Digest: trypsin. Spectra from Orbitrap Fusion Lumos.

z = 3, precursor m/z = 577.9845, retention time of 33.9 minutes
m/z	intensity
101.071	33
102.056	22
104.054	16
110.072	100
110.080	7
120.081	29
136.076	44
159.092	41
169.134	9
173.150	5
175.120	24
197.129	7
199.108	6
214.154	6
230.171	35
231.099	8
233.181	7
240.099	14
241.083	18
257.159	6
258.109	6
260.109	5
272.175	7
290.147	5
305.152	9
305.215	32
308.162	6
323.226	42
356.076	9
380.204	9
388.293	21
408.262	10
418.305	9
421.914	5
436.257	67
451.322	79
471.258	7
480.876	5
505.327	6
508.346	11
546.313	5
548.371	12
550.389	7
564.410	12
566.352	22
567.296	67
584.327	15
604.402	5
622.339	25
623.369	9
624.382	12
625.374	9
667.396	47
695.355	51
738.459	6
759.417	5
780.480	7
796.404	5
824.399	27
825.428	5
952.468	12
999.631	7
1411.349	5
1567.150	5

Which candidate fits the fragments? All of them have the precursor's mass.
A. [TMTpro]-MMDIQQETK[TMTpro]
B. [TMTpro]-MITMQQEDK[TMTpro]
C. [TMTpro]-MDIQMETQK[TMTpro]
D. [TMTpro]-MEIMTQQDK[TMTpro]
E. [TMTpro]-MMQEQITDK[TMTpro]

E, [TMTpro]-MMQEQITDK[TMTpro].

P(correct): 0.99
Marked peaks: 451.322 y1; 436.257 b1; 567.296 b2; 695.355 b3; 667.396 y3; 101.071 Imm-Q; 305.215 tag ion; 824.399 b4; 102.056 Imm-E; 566.352 y2; 104.054 Imm-M; 408.262 a1; 780.480 y4; 796.404 a4